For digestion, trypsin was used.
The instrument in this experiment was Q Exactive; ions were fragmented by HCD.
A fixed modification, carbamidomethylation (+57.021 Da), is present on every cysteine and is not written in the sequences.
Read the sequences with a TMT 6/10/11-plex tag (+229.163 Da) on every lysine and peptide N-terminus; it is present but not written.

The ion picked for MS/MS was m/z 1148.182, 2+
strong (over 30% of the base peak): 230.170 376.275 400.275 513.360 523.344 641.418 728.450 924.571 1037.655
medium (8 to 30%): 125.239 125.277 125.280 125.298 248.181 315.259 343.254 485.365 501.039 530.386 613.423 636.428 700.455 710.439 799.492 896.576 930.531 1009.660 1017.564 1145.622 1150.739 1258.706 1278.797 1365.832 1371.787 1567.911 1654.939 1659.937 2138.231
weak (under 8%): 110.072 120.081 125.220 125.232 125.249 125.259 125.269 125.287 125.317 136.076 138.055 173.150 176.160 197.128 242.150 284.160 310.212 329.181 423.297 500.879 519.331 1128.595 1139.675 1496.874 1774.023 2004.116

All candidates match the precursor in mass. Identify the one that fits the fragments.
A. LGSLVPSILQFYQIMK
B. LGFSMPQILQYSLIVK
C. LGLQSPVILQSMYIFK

C
Matched b and y ions stand at 3 for A, 3 for B and 23 for C.

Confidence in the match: 0.99
Explained peaks: imm(F) 120.081, imm(Y) 136.076, internal PV 197.128, whole tag 230.170, internal LQ 242.150, internal SPV 284.160, internal PVI 310.212, a1 315.259, internal LQS 329.181, b1 343.254, y1 376.275, b2 400.275, internal PVIL 423.297, a3 485.365, b3 513.360, y2 523.344, a4 613.423, y3 636.428, b4 641.418, a5 700.455, b5-H2O 710.439, b5 728.450, y4 799.492, a7 896.576, b7 924.571, y5 930.531, a8 1009.660, y6 1017.564, b8 1037.655, y7-NH3 1128.595, precursor-NH3++ 1139.675, y7 1145.622, b9 1150.739, y8 1258.706, b10 1278.797, b11 1365.832, y9 1371.787, b12 1496.874, y11 1567.911, y12 1654.939, b13 1659.937